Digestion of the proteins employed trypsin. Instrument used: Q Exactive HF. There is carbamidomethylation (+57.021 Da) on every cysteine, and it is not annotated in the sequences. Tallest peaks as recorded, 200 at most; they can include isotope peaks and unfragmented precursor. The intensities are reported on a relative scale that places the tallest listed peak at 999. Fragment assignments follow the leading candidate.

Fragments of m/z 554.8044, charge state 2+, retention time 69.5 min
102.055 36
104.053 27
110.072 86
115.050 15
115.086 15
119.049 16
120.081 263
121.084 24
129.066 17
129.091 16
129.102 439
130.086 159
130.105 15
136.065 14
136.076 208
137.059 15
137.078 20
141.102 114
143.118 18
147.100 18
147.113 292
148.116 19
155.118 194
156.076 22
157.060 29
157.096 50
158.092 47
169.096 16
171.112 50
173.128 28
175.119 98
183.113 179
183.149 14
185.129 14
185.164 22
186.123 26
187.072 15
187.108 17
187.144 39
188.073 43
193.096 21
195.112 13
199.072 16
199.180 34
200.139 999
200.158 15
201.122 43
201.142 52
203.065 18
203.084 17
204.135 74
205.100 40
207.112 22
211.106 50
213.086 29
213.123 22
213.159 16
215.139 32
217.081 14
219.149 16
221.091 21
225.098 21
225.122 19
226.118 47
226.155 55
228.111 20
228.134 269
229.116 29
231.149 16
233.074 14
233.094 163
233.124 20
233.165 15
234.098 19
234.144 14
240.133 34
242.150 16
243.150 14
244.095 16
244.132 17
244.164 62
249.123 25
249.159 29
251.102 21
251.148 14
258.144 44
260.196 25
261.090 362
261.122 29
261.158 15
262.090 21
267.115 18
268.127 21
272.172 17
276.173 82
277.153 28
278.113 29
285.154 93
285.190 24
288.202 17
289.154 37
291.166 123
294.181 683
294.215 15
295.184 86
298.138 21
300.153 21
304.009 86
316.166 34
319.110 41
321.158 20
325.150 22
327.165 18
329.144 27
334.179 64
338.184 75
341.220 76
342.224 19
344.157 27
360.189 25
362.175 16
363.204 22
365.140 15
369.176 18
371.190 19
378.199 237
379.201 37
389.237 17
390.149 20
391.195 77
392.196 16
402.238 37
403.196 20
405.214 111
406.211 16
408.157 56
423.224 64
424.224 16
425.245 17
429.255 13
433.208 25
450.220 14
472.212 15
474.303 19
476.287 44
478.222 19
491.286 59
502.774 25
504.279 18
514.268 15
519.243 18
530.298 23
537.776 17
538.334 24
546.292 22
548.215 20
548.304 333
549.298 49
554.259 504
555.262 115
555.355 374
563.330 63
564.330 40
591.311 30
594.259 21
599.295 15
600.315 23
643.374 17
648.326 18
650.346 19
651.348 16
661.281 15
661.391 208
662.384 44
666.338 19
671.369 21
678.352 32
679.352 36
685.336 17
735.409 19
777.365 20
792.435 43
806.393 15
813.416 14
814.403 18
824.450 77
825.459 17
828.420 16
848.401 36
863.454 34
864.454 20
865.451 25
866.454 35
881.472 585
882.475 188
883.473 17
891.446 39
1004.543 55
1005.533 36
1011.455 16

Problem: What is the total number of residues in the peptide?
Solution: A total of 11 residues.

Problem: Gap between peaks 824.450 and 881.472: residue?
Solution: Here the gap is 57.022, a match for glycine (G) with its residue mass of 57.021.

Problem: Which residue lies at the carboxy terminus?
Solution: K, that is, lysine.

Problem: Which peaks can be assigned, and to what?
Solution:
ion	m/z
y1-H2O	129.102
y1-NH3	130.086
y1-H2O isotope	130.105
imm. Y	136.076
imm. Y isotope	137.078
internal IG-CO	143.118
y1	147.113
y1 isotope	148.116
internal IG	171.112
internal LS-CO	173.128
internal LS-H2O	183.113
y2-H2O	186.123
y2-NH3	187.108
internal GY-CO	193.096
a2	200.139
internal LS	201.122
a2 isotope	201.142
y2	204.135
b2-NH3	211.106
internal GY	221.091
b2	228.134
internal GLS-H2O	240.133
internal YI-CO	249.159
internal GLS	258.144
b3-NH3	268.127
internal YI	277.153
b3	285.154
y3	291.166
internal IGY	334.179
y4-H2O	360.189
y4	378.199
y4 isotope	379.201
internal GYIG	391.195
internal GYIG isotope	392.196
y5	491.286
y6-H2O	530.298
p-NH3++	546.292
y6	548.304
b6-H2O	600.315
y7-H2O	643.374
y7	661.391
y8	824.450
y8 isotope	825.459
y9-H2O	863.454
y9-H2O isotope	864.454
y9	881.472
y9 isotope	882.475
y9 2nd isotope	883.473

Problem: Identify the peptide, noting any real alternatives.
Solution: NIGYIGLSSGK [99%]

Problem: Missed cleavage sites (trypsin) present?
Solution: It has none.

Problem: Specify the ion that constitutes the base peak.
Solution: The ion at m/z 200.139 is a2, corresponding to the first 2 residues (NI), charge 1+, minus CO.

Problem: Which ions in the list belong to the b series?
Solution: b2 and b3.

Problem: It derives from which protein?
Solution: Glycosyl transferase (HCCG_02115, A0ABN0BDU9), residues 298 to 308; it is shared, with other genes numbering 1.